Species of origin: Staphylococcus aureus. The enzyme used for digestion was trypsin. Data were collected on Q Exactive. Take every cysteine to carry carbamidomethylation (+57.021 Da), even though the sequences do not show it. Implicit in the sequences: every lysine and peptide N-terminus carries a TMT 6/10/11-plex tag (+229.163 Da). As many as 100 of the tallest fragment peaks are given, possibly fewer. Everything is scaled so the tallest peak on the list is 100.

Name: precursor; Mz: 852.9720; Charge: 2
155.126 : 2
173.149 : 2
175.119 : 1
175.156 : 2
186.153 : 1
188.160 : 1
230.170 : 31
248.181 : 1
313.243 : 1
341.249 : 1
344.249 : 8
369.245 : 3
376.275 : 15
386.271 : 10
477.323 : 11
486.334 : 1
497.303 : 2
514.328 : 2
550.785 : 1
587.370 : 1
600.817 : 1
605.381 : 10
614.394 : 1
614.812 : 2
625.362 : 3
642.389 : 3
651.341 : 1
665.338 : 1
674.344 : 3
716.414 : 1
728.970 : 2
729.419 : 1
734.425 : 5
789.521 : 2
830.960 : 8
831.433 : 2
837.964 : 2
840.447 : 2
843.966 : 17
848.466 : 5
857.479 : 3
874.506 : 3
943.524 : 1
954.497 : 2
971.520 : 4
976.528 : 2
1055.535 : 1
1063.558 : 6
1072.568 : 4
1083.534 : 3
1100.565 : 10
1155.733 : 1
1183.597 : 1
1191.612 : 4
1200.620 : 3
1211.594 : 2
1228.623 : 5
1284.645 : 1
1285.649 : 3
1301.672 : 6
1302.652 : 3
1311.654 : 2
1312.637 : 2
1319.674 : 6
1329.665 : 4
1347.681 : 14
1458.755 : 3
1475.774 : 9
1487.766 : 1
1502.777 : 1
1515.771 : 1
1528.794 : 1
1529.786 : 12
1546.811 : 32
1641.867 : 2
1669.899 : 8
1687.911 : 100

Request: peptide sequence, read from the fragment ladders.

Neutral precursor mass: 1703.929 Da, from m/z 852.9720 at charge 2+.

y series, C-terminal end first, starting from the mass of water plus a proton (19.018):
y1 376.275: +357.257 = K(+229.16)
y2 477.323: +101.048 = T
y3 605.381: +128.058 = Q
y4 734.425: +129.044 = E
y5 848.466: +114.041 = N
y6 976.528: +128.062 = Q
y7 1063.558: +87.030 = S
y8 1191.612: +128.054 = Q
y9 1319.674: +128.062 = Q
Spacing between the final y ion and MH+: 385.26 = R with the terminal +229.16

b series, reading in from the N-terminus, initial value a proton (1.007):
b1 386.271: +385.264 = R with the terminal +229.16
b2 514.328: +128.057 = Q
b3 642.389: +128.061 = Q
b4 729.419: +87.030 = S
b5 857.479: +128.060 = Q
b6 971.520: +114.041 = N
b7 1100.565: +129.045 = E
b8 1228.623: +128.058 = Q
b9 1329.665: +101.042 = T
Step from the final b ion to the whole peptide (MH+ - H2O): 357.26 = K(+229.16)

Assigned peptide RQQSQNEQTK, theoretical mass 1703.932 Da.

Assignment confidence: firm, 99%
Labelled peaks: intact tag 230.170, y1 376.275, b1 386.271, y2 477.323, a2 486.334, b2-NH3 497.303, b2 514.328, b7++ 550.785, y3-H2O 587.370, y3 605.381, a3 614.394, b8++ 614.812, b3-NH3 625.362, b3 642.389, y9-H2O++ 651.341, b9++ 665.338, y4-H2O 716.414, b4 729.419, y4 734.425, y5-NH3 831.433, b5-NH3 840.447, precursor-H2O++ 843.966, y5 848.466, b5 857.479, a6 943.524, b6-NH3 954.497, b6 971.520, y6 976.528, y7 1063.558, a7 1072.568, b7-NH3 1083.534, b7 1100.565, y8 1191.612, a8 1200.620, b8-NH3 1211.594, b8 1228.623, y9-H2O 1301.672, y9-NH3 1302.652, b9-H2O 1311.654, b9-NH3 1312.637, y9 1319.674, b9 1329.665